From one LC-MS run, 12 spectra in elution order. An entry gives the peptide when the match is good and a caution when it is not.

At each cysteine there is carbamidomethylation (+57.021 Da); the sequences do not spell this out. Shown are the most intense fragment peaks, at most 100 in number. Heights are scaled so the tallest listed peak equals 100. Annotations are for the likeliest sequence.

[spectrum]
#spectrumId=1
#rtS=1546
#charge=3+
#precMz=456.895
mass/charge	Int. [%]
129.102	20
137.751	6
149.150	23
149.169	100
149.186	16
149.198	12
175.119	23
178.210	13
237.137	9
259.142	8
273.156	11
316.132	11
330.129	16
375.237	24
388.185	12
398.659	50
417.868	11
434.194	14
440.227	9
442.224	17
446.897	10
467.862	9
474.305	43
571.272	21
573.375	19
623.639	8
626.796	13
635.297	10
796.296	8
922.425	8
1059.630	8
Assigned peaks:
- y1, 175.119
- y3, 375.237
- y4, 474.305
- y5, 573.375
- b2, 237.137
- b6++, 330.129
- b7++, 398.659
- y2-NH3, 259.142
- y11-NH3++, 626.796
Peptide: VHASPEHVVVTR with a calcium ion in place of two protons (+37.947 Da); the site is not settled
Confidence: 0.90

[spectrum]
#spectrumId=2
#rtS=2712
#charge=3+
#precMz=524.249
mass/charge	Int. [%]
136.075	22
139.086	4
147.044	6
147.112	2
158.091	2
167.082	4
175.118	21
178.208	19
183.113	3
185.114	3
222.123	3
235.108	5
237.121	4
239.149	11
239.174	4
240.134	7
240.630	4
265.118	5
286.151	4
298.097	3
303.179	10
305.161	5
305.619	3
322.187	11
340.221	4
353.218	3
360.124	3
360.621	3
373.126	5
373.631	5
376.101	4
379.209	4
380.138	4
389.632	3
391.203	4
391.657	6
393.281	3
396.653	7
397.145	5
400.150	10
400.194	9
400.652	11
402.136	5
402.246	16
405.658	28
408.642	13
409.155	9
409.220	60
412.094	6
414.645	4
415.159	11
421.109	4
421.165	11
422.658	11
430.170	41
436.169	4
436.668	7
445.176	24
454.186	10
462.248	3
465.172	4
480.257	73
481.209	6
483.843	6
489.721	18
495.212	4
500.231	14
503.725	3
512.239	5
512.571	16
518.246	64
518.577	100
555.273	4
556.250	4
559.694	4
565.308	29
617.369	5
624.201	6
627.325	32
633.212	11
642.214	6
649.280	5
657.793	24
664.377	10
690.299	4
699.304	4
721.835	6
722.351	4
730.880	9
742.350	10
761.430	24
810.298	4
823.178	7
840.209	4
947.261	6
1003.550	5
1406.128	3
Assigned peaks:
- y1, 175.118
- y2, 303.179
- y3, 402.246
- y4, 565.308
- y5, 664.377
- y6, 761.430
- y8++, 500.231
- y10++, 657.793
- y11++, 721.835
- b3++, 222.123
- b6++, 405.658
- b7++, 454.186
- y1-NH3, 158.091
- y2-NH3, 286.151
- y10-NH3++, 649.280
- b2-H2O, 239.149
- b2-NH3, 240.134
- b6-H2O++, 396.653
- b6-NH3++, 397.145
- b7-H2O++, 445.176
- b11-NH3++, 690.299
- prec-H2O+++, 518.246
- prec-NH3+++, 518.577
- imm(Y), 136.075
Peptide: QKWEAEPVYVQR and a calcium ion in place of two protons (+37.947 Da), position not fixed by the fragments
Confidence: 0.90

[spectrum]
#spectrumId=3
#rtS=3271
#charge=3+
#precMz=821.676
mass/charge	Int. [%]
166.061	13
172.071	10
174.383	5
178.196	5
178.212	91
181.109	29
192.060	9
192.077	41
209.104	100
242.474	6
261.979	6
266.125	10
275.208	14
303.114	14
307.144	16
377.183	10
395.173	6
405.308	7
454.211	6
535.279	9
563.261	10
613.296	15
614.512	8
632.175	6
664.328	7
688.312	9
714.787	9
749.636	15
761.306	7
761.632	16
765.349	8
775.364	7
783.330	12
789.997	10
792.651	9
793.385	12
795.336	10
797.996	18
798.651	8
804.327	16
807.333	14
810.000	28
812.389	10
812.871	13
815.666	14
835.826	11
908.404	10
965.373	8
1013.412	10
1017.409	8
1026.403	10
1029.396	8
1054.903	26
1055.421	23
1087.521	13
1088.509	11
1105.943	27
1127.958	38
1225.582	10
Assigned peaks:
- y2, 275.208
- y5, 664.328
- y6, 793.385
- y13++, 804.327
- y19++, 1127.958
- y20+++, 797.996
- b2, 209.104
- b3, 266.125
- b4, 395.173
- b15++, 835.826
- b18++, 1029.396
- y6-H2O, 775.364
- y13-H2O++, 795.336
- y17-NH3++, 1026.403
- a2, 181.109
- prec-H2O+++, 815.666
Peptide: AHGEGQEFSTTCLVDEEEMKK + a calcium ion in place of two protons (+37.947 Da) (site open)
Confidence: 0.40

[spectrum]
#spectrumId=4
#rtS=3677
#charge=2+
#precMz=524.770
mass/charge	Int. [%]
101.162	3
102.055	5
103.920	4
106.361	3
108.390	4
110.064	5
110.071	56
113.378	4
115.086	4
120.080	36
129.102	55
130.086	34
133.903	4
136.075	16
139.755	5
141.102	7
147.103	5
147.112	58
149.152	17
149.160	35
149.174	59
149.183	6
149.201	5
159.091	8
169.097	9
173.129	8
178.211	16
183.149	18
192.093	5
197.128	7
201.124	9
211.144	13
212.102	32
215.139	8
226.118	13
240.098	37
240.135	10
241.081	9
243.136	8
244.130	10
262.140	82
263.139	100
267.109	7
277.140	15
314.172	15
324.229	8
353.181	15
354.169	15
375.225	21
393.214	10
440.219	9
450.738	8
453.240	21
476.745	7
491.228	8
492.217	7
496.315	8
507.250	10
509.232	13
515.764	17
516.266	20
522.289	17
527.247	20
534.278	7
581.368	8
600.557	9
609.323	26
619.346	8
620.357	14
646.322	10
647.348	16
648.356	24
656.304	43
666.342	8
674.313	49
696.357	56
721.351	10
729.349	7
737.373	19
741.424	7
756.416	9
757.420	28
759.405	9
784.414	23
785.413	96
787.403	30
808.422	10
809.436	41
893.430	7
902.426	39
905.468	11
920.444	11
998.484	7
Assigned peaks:
- y1, 147.112
- y2, 262.140
- y3, 375.225
- y4, 522.289
- y5, 609.323
- y6, 696.357
- y7, 809.436
- b2, 240.098
- b3, 353.181
- b4, 440.219
- b5, 527.247
- b6, 674.313
- b7, 787.403
- b8, 902.426
- y1-H2O, 129.102
- y1-NH3, 130.086
- y2-H2O, 244.130
- b5-H2O, 509.232
- b6-H2O, 656.304
- a2, 212.102
- a6, 646.322
- a7, 759.405
- prec-H2O++, 515.764
- imm(F), 120.080
- prec-H2O++ isotope, 516.266
Peptide: QE[-18.0106]LSSFIDK
Confidence: 0.85
PTMs: dehydration on E2; Residues whose order the peaks leave open: Q1-E2

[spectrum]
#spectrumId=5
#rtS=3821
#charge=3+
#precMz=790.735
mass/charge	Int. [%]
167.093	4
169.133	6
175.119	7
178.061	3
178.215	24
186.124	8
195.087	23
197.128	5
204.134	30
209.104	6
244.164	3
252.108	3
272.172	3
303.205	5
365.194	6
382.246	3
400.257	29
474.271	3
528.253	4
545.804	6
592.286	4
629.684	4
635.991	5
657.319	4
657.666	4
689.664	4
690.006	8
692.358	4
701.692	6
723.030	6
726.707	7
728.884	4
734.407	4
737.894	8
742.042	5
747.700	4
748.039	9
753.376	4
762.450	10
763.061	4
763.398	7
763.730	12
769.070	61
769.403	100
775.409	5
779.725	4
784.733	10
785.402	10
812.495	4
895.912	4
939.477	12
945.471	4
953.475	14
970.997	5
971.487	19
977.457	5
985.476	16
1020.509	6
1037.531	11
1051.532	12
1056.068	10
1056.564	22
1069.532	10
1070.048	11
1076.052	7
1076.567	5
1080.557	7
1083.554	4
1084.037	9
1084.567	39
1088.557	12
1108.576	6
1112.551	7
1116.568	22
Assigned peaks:
- y2, 204.134
- y3, 303.205
- y4, 400.257
- y13++, 775.409
- y19++, 1116.568
- b2, 195.087
- b3, 252.108
- b4, 365.194
- b5, 528.253
- b16++, 985.476
- b18++, 1083.554
- y2-H2O, 186.124
- y4-H2O, 382.246
- y19-CH4SO++, 1084.567
- a2, 167.093
- prec-CH4SO+++, 769.070
- prec-NH3+++, 784.733
- prec-CH4SO+++ isotope, 769.403
Peptide: HGGLYYESM[+15.9949]RRPYFPVPVGK isolated at M+1
Confidence: 0.80
Next best: HGGLYYESMRRP[+15.9949]YFPVPVGK isolated at M+1, 0.05; HGGLYYESMRRPYFP[+15.9949]VPVGK isolated at M+1, 0.05
Too few site-determining ions to place the modification firmly.

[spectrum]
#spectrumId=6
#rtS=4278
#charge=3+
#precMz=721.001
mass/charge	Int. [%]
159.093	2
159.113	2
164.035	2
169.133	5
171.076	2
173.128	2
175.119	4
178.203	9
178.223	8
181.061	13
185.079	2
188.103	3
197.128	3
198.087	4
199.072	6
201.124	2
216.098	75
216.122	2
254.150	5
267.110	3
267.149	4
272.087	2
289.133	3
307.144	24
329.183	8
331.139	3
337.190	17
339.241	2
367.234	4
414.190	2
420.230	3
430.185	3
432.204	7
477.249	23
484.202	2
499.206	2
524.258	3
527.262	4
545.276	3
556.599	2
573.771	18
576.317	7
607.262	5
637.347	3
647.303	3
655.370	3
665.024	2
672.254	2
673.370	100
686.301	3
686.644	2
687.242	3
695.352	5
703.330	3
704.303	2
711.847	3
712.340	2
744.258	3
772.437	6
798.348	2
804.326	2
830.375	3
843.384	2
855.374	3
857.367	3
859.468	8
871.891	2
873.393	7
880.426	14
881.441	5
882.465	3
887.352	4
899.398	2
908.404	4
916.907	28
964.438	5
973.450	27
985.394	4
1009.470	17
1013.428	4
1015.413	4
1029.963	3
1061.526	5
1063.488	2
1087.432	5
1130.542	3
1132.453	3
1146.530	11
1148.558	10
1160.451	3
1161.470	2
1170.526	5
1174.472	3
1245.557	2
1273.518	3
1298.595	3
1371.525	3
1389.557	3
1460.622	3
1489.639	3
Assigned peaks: no assignments
Peptide: unidentified

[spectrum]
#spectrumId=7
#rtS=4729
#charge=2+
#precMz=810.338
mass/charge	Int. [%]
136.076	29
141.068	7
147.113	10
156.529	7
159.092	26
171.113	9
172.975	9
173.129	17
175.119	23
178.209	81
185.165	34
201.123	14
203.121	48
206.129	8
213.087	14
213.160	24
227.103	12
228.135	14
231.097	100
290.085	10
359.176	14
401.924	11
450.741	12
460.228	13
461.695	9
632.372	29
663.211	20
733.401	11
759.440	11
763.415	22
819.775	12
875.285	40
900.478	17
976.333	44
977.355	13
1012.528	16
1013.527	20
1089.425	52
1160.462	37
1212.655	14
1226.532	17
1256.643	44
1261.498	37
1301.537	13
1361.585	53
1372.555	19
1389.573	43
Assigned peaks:
- y2, 231.097
- y7, 875.285
- y8, 976.333
- y9, 1089.425
- y10, 1160.462
- y11, 1261.498
- b3, 359.176
- b4, 460.228
- b11, 1226.532
- b12, 1389.573
- y2-H2O, 213.087
- b12-NH3, 1372.555
- a2, 203.121
- a12, 1361.585
- internal-VQ, 228.135
- imm(Y), 136.076
Peptide: MVQTALTPDSCYPD with a sodium ion in place of a proton (+21.982 Da); the site is not settled
Confidence: 0.90

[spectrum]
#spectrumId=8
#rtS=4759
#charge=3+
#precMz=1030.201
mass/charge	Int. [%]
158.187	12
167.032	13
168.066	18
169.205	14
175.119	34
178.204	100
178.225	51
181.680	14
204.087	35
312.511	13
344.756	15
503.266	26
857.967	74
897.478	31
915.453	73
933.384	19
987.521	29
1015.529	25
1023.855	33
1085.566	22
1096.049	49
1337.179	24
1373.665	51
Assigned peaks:
- y1, 175.119
- y14++, 857.967
- y18++, 1096.049
- b7, 897.478
- b11, 1373.665
- prec-H2O+++, 1023.855
Peptide: ELQQRLEPYTDQLRTQVNTQTEQLR isolated at M+1
Confidence: 0.60

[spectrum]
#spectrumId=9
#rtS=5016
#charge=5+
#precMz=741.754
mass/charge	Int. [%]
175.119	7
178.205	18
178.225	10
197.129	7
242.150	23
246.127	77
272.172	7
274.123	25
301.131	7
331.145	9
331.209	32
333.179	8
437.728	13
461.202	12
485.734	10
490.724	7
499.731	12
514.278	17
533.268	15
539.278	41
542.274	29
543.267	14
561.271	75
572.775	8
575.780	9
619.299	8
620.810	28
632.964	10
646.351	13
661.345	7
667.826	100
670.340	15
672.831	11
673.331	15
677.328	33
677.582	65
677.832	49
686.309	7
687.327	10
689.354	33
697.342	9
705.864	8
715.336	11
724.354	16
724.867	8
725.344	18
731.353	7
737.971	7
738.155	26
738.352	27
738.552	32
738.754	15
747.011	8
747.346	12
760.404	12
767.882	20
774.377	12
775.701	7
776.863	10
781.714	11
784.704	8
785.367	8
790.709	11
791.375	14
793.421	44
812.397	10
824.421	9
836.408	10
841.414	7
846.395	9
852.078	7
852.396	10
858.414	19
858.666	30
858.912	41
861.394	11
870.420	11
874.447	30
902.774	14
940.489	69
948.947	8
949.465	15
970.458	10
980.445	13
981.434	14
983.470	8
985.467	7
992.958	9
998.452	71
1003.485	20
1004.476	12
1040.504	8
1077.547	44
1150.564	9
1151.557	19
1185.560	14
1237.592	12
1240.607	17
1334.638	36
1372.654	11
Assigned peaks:
- y3, 333.179
- y5, 561.271
- y7, 760.404
- y8, 874.447
- y8++, 437.728
- y9, 1003.485
- y10, 1150.564
- y10++, 575.780
- y11, 1237.592
- y11++, 619.299
- y12, 1334.638
- y12++, 667.826
- y14++, 767.882
- y15++, 824.421
- y23+++, 870.420
- y24+++, 902.774
- b2, 274.123
- b3, 331.145
- b7, 861.394
- b8, 998.452
- b8++, 499.731
- b13++, 776.863
- b16++, 948.947
- b16+++, 632.964
- b17+++, 686.309
- b20++, 1185.560
- b20+++, 790.709
- b22+++, 852.078
- y5-H2O, 543.267
- b8-H2O, 980.445
- b8-NH3, 981.434
- b8-H2O++, 490.724
- a2, 246.127
- a8, 970.458
- prec-NH3^5, 738.155
- internal-PSFE, 461.202
- internal-KWSH, 539.278
- prec-NH3^5 isotope, 738.352
- prec-NH3^5 2nd isotope, 738.552
- prec-NH3^5 3rd isotope, 738.754
Peptide: CLGEKWSHPPSCIKTDCLSLPSFENAKPMGEK isolated at M+1
Confidence: 0.99
PTMs: only the fixed ones; Residues whose order the peaks leave open: C1-L2, E4-S7, P10-I13, K14-D16, S19-L20, A26-K27, P28-M29, G30-K32

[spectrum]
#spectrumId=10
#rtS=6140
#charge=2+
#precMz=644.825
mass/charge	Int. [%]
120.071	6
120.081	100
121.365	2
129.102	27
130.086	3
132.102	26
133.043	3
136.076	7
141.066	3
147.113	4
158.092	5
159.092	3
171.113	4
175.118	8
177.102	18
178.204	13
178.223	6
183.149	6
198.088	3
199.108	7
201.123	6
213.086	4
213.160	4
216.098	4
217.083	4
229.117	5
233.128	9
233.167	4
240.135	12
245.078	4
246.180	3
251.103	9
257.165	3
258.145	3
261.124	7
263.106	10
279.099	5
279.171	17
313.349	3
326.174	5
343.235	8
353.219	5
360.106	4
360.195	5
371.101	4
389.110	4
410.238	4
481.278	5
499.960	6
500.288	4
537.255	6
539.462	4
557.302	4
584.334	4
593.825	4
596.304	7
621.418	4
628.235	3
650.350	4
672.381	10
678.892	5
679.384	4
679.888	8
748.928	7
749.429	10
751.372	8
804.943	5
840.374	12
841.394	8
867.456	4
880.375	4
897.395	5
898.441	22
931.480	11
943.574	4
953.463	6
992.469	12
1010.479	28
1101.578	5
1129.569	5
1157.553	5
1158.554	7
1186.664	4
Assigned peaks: no assignments
Peptide: no peptide assigned

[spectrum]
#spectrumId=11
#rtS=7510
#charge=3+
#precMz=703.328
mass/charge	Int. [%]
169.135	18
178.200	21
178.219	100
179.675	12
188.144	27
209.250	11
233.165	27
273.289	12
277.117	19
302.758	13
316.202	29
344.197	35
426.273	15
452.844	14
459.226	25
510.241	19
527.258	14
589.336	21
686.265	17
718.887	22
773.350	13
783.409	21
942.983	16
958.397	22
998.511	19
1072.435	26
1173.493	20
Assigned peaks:
- y8, 958.397
- y9, 1072.435
- y10, 1173.493
- b5, 527.258
Peptide: QVGNQFFLTNGEMMTFDK isolated at M+1
Confidence: 0.60

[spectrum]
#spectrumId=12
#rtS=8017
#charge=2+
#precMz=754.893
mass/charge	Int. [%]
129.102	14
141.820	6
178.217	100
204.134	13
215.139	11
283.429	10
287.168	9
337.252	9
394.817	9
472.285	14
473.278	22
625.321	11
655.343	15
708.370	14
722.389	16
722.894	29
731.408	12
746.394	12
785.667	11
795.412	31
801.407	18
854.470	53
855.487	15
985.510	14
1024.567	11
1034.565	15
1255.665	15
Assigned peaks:
- y2, 204.134
- y6, 708.370
- y7, 795.412
- y9, 1024.567
- b7, 801.407
- y1-H2O, 129.102
- y3-CH4SO, 287.168
- y7-CH4SO, 731.408
- y11-NH3++, 625.321
- a2, 215.139
- prec-CH4SO++, 722.894
Peptide: IEQNTKSPLFM[+15.9949]GK
Confidence: 0.75
Next best: IEQNTKSP[+15.9949]LFMGK, 0.05
Too few site-determining ions to place the modification firmly.

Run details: Taxonomy: Macaca mulatta. Aged female rhesus monkeys received a cortical injury to the hand area of primary motor cortex and were given intravenous vehicle (PBS) or mesenchymal stromal cell-derived extracellular vesicles; brain tissue, CSF and plasma proteomes were profiled over time. These runs are depleted plasma collected 14 days after injury, before the second infusion, from six monkeys. Proteins were digested with trypsin. Run on Orbitrap Fusion Lumos, fragmented with HCD.